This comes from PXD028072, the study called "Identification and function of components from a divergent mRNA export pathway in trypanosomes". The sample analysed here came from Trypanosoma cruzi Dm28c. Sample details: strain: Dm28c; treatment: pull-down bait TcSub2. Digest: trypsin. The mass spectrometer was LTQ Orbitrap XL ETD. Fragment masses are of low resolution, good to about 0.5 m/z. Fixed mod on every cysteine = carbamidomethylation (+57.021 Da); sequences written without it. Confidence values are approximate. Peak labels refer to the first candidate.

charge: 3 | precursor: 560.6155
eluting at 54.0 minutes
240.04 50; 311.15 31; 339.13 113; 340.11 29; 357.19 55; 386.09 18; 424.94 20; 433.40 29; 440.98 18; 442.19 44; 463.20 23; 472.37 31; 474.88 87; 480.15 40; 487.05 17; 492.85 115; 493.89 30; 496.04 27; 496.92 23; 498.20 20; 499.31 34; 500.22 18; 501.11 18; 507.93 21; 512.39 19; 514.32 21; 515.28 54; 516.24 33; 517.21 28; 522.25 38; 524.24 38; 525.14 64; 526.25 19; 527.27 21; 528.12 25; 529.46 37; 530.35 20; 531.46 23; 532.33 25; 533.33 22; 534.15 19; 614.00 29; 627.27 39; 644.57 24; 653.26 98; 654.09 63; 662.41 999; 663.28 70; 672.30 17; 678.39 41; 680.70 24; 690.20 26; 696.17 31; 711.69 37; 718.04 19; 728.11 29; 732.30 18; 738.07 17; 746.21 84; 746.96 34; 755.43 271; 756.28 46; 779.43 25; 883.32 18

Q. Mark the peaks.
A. 339.13 [b4-H2O] | 357.19 [b4] | 442.19 [y7++] | 480.15 [y4] | 492.85 [y8++] | 627.27 [y5] | 653.26 [y11-H2O++] | 662.41 [y11++] | 746.21 [y13-H2O++] | 755.43 [y6 or y13++]

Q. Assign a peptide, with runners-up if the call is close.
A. GLSVPELTQQM(+15.99)FDAK
Confidence in the match: 0.99

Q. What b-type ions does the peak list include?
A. b4.